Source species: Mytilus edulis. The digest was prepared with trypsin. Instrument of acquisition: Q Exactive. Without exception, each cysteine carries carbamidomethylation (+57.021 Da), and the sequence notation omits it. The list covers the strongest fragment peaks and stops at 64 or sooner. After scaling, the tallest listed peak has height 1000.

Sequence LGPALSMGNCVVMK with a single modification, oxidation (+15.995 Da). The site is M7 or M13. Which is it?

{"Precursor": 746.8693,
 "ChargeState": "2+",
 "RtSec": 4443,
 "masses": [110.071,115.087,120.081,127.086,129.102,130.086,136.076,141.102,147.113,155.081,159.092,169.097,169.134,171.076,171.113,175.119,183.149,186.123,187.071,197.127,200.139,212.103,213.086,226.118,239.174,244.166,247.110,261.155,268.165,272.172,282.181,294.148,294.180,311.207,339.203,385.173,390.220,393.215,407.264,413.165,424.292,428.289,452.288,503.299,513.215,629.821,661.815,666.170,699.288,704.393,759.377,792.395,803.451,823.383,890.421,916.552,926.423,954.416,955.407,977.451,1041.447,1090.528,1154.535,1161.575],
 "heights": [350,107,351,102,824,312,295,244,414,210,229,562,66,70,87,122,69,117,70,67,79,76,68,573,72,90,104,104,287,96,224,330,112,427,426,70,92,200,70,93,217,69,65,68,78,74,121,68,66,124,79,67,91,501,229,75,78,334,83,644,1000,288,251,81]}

The modification sits at M13, so the peptide is LGPALSMGNCVVM[+15.9949]K. The ion evidence from y2 at 294.148, y3 at 393.215 and y7 at 823.383 matches a modified M13 and not a modification on M7.

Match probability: 0.99
Peak identities: y1-H2O = 129.102; y1-NH3 = 130.086; y1 = 147.113; b2 = 171.113; int GPA = 226.118; b3 = 268.165; int PAL = 282.181; y2 = 294.148; a4 = 311.207; b4 = 339.203; y3 = 393.215; a5 = 424.292; y4-CH4SO = 428.289; b5 = 452.288; y12-CH4SO++ = 629.821; y12++ = 661.815; y7-CH4SO = 759.377; y7 = 823.383; y8-CH4SO = 890.421; y8 = 954.416; y9-CH4SO = 977.451; y9 = 1041.447; y10 = 1154.535; y11-CH4SO = 1161.575